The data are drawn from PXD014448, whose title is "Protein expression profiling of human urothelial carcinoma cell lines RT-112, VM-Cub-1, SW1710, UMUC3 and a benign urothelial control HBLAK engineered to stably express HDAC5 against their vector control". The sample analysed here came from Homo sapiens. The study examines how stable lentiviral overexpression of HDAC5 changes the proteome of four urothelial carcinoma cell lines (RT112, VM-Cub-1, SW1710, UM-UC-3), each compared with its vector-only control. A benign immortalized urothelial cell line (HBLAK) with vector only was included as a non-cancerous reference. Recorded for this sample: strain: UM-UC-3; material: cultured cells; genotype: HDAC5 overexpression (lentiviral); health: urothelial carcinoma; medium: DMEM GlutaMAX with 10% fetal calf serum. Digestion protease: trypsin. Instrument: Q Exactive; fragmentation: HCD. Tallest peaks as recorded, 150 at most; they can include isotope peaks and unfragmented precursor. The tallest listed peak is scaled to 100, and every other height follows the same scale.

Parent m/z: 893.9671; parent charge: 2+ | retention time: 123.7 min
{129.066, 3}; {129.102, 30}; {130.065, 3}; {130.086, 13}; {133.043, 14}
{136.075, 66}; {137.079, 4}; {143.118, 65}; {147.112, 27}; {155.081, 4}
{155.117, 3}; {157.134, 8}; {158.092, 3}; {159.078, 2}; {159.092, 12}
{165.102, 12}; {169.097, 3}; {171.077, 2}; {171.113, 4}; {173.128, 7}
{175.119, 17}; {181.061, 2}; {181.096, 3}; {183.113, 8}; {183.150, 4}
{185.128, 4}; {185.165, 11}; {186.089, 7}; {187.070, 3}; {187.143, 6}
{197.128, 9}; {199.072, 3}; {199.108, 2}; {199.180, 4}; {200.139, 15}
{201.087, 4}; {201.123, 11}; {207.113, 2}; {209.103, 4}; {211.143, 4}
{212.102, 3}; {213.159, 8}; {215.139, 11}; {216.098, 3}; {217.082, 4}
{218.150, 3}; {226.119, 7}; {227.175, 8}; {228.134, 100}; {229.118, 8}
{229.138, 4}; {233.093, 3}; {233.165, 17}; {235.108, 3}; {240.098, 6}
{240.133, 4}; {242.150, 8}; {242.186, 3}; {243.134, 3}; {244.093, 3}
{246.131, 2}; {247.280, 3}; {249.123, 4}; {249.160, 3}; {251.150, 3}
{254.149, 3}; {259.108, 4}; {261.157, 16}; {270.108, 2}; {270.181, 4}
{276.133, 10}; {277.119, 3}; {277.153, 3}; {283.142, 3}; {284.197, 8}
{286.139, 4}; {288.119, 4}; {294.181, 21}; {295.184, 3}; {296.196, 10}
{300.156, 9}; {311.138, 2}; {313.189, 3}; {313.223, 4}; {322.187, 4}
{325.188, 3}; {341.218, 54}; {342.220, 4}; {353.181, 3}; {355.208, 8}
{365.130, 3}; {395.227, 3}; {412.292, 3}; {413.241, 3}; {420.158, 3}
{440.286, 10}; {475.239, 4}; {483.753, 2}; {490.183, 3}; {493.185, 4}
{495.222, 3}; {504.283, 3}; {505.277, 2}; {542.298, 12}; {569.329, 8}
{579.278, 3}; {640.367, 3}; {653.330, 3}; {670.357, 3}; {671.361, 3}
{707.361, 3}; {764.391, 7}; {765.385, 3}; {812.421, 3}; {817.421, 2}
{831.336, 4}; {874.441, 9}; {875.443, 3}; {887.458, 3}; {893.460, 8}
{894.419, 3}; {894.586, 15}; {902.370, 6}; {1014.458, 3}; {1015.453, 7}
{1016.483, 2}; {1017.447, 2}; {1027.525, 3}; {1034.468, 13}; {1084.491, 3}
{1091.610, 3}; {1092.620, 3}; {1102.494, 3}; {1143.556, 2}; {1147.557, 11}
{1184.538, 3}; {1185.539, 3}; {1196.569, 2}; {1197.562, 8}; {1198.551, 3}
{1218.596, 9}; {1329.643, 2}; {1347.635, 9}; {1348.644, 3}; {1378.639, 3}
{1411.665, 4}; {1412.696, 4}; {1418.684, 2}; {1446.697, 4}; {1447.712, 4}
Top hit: (cam)-IGLVEALC(cam)GFQFTFK (confidence 0.90)
Elemental formula: C84H127N19O22S
Calculated mass: 1785.9124 Da
Error: +4.1 ppm
Explained intensity: 52%
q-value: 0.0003
Source protein: DnaJ homolog subfamily A member 2 (DNAJA2, O60884)
Taxon: Homo sapiens
Order not fixed by the main ion series: none
Fragment matches: [(228.134, "b2"), (143.118, "a1"), (341.218, "b3"), (129.102, "y1-H2O"), (147.112, "y1"), (294.181, "y2"), (200.139, "a2"), (133.043, "imm(C(cam))"), (130.086, "y1-NH3"), (1034.468, "y8"), (542.298, "y4"), (185.165, "internal LV-CO"), (201.123, "internal VE-CO"), (1147.557, "y9"), (440.286, "b4"), (276.133, "internal FQ"), (1218.596, "y10"), (1347.635, "y11"), (300.156, "internal VEA"), (874.441, "y7"), (213.159, "internal LV"), (229.118, "internal VE"), (569.329, "b5"), (157.134, "internal AL-CO"), (171.113, "b1"), (229.138, "b2 iso1"), (249.123, "internal FT"), (313.223, "a3"), (201.087, "internal EA"), (1446.697, "y12"), (342.220, "b3 iso1"), (185.128, "internal AL"), (493.185, "internal C(cam)GFQ"), (1447.712, "y12 iso1"), (270.181, "internal GLV"), (277.153, "y2-NH3"), (412.292, "a4"), (670.357, "y5"), (653.330, "y5-NH3"), (395.227, "y3"), (875.443, "y7 iso1"), (1348.644, "y11 iso1"), (365.130, "internal C(cam)GF"), (295.184, "y2 iso1"), (413.241, "internal LVEA"), (671.361, "y5 iso1"), (640.367, "b6"), (817.421, "y6"), (1017.447, "y8-NH3")]